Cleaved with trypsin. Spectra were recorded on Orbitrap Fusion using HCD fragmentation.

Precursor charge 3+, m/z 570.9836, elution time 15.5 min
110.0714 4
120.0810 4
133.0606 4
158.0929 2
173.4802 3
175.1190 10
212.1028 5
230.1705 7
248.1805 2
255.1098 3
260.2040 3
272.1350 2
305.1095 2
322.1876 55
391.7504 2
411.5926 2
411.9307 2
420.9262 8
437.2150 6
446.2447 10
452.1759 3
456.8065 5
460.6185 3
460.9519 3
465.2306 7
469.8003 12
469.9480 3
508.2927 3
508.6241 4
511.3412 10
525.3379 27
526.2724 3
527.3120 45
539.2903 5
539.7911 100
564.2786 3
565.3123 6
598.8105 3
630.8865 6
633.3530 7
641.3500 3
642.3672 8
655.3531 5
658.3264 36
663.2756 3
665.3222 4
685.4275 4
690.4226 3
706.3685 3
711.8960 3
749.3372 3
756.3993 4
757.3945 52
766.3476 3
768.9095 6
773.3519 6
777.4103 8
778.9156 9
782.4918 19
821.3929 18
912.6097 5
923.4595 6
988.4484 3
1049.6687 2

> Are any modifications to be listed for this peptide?
Yes, record a TMT 6/10/11-plex tag on the N-terminus.

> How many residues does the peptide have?
Length: 13 residues.

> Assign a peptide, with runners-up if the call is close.
[TMT6plex]-SEPDDRPGLILNR 99%

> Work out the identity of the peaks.
158.0929 (y1-NH3), 175.1190 (y1), 230.1705 (whole tag), 272.1350 (y2-NH3), 391.7504 (y7++), 446.2447 (b2), 465.2306 (b6++), 469.8003 (y8++), 527.3120 (y9++), 565.3123 (precursor-NH3+++), 598.8105 (b9++), 633.3530 (y11++), 655.3531 (b10++), 658.3264 (b4), 711.8960 (b11++), 768.9095 (b12++), 773.3519 (b5), 782.4918 (y7)

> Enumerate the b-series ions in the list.
b2, b4, b5, b6, b9, b10, b11 and b12.

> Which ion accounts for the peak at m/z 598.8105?
The m/z 598.8105 peak is b9++, meaning the first 9 residues (SEPDDRPGL), charge 2+.